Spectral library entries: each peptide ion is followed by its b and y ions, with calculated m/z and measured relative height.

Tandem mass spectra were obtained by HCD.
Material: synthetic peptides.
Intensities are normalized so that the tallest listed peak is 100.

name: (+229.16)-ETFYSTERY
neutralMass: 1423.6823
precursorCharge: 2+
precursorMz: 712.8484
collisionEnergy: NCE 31
Mz: [182.081, 338.182, 359.213, 460.260, 467.225, 568.273, 607.329, 622.311, 655.305, 770.392, 818.368, 857.424, 958.472, 965.436, 1066.484, 1087.515]
height: [13, 54, 60, 38, 7, 5, 82, 100, 23, 80, 29, 74, 43, 36, 99, 70]
label: ["y1", "y2", "b1", "b2", "y3", "y4", "b3", "b8++", "y5", "b4", "y6", "b5", "b6", "y7", "y8", "b7"]

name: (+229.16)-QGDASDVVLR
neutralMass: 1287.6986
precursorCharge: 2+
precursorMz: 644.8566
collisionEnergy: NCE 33
Mz: [175.119, 288.203, 387.271, 437.735, 486.340, 530.277, 601.314, 688.346, 759.436, 803.373, 874.463, 902.442, 931.484, 1001.510, 1114.594]
height: [70, 6, 5, 2, 100, 10, 7, 5, 5, 93, 2, 31, 9, 27, 16]
label: ["y1", "y2", "y3", "y8++", "y4", "b3", "b4", "b5", "y7", "b6", "y8", "b7", "y9", "b8", "b9"]

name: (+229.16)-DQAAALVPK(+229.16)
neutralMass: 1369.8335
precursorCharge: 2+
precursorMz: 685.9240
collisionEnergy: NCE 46
Mz: [345.197, 376.276, 473.256, 473.328, 544.293, 572.397, 615.330, 685.481, 686.367, 799.451, 898.520]
height: [44, 22, 39, 73, 46, 6, 77, 1, 100, 33, 4]
label: ["b1", "y1", "b2", "y2", "b3", "y3", "b4", "y4", "b5", "b6", "b7"]

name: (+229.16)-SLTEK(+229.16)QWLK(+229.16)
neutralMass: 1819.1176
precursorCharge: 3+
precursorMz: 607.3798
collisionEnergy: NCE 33
Mz: [317.202, 376.276, 430.286, 489.360, 509.321, 531.334, 573.350, 580.881, 645.403, 660.377, 666.390, 675.439, 695.927, 722.932, 752.469, 803.498]
height: [29, 100, 14, 57, 43, 14, 86, 71, 29, 29, 71, 43, 43, 57, 43, 29]
label: ["b1", "y1", "b2", "y2", "b5++", "b3", "b6++", "y5++", "y6++", "b4", "b7++", "y3", "y7++", "b8++", "y8++", "y4"]

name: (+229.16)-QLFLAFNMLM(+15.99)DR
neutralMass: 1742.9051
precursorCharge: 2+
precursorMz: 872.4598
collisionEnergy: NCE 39
Mz: [175.119, 290.146, 358.229, 471.313, 618.381, 731.465, 795.349, 802.502, 949.571, 1013.454, 1063.614, 1126.538, 1194.654, 1307.738, 1386.691]
height: [71, 12, 100, 60, 54, 42, 1, 51, 6, 3, 22, 2, 10, 3, 3]
label: ["y1", "y2", "b1", "b2", "b3", "b4", "y6", "b5", "b6", "y8", "b7", "y9", "b8", "b9", "y11"]

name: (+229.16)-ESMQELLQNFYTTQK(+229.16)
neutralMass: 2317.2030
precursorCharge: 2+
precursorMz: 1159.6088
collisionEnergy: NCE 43
Mz: [359.213, 376.276, 446.245, 504.334, 577.285, 605.382, 705.344, 834.386, 869.493, 947.471, 1016.561, 1060.555, 1130.604, 1188.613, 1258.663, 1302.656]
height: [57, 49, 66, 26, 40, 26, 60, 100, 11, 45, 4, 16, 3, 6, 2, 3]
label: ["b1", "y1", "b2", "y2", "b3", "y3", "b4", "b5", "y5", "b6", "y6", "b7", "y7", "b8", "y8", "b9"]

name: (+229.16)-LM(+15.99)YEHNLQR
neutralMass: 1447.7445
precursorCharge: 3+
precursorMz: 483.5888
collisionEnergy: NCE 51
Mz: [175.119, 303.178, 334.185, 343.254, 416.262, 490.290, 530.305, 653.353, 667.363, 782.396, 796.406]
height: [45, 11, 3, 100, 15, 18, 32, 1, 8, 1, 3]
label: ["y1", "y2", "y5++", "b1", "y3", "b2", "y4", "b3", "y5", "b4", "y6"]

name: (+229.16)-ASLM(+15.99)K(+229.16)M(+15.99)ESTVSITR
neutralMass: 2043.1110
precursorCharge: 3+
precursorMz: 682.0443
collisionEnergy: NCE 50
Mz: [175.119, 276.167, 301.207, 388.239, 389.251, 476.283, 501.323, 503.312, 575.351, 648.359, 676.399, 763.431, 772.405, 892.473]
height: [100, 18, 64, 86, 21, 16, 48, 6, 31, 4, 22, 34, 2, 20]
label: ["y1", "y2", "b1", "b2", "y3", "y4", "b3", "b5++", "y5", "b4", "y6", "y7", "y11++", "y8"]

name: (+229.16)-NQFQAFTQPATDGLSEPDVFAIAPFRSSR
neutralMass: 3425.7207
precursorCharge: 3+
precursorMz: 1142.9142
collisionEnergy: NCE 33
Mz: [175.119, 262.151, 344.213, 349.183, 375.206, 410.725, 467.267, 472.272, 502.785, 576.320, 619.340, 625.854, 731.894, 747.399, 749.405, 796.415, 818.436, 820.442, 839.931, 924.984, 965.504, 982.497, 1033.021, 1066.552, 1117.066, 1194.610, 1231.619, 1250.700, 1305.153, 1340.672, 1362.700, 1404.701, 1462.780, 1463.748, 1478.235, 1578.775, 1635.797]
height: [8, 2, 13, 4, 6, 8, 3, 17, 4, 9, 10, 100, 55, 18, 6, 1, 18, 6, 3, 100, 18, 3, 3, 10, 11, 26, 4, 3, 4, 3, 2, 2, 2, 2, 3, 10, 8]
label: ["y1", "y2", "b1", "y3", "y6++", "y7++", "y8++", "b2", "y9++", "y10++", "b3", "y11++", "y13++", "b4", "y6", "y14++", "b5", "y7", "y15++", "y17++", "b6", "y18++", "y19++", "b7", "y21++", "b8", "y23++", "y11", "y24++", "y25++", "b10", "y26++", "y13", "b11", "y27++", "b12", "b13"]